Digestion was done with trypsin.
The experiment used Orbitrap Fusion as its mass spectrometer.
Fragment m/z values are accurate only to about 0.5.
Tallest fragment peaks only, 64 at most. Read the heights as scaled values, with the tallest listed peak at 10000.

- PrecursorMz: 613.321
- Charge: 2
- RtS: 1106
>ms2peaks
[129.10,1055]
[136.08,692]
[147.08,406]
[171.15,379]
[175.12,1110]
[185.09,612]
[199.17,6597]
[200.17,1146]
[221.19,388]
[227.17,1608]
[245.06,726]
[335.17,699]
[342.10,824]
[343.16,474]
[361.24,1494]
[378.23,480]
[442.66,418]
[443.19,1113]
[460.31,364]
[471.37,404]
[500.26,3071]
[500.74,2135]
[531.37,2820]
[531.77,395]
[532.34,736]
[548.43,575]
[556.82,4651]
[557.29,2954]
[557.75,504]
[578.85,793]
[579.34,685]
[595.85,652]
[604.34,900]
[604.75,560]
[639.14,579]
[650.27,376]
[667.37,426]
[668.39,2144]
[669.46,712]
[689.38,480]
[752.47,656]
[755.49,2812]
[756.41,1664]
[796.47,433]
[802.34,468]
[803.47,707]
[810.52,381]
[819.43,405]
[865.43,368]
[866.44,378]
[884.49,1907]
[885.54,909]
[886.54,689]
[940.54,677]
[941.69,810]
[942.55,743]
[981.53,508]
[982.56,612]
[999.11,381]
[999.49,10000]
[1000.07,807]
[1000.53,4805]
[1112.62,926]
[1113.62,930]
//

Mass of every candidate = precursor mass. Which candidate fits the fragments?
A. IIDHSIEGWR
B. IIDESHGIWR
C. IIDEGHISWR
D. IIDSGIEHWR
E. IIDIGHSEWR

Selected: B, IIDESHGIWR.

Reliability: confident, 99%
Marked peaks:
y8: 999.49
a2: 199.17
y9^2: 556.82
y8^2: 500.26
y4: 531.37
y6: 755.49
y5: 668.39
y7: 884.49
y6+i: 756.41
b2: 227.17
y2: 361.24
a4 or y7^2: 443.19
y1: 175.12
y9: 1112.62
y7+i: 885.54
precursor-18^2: 604.34
b3: 342.10
y5+i: 669.46
b7: 752.47
y8-17: 982.56
y8-18: 981.53
y6^2: 378.23
a6: 667.37
b4: 471.37
y7-18: 866.44
b8: 865.43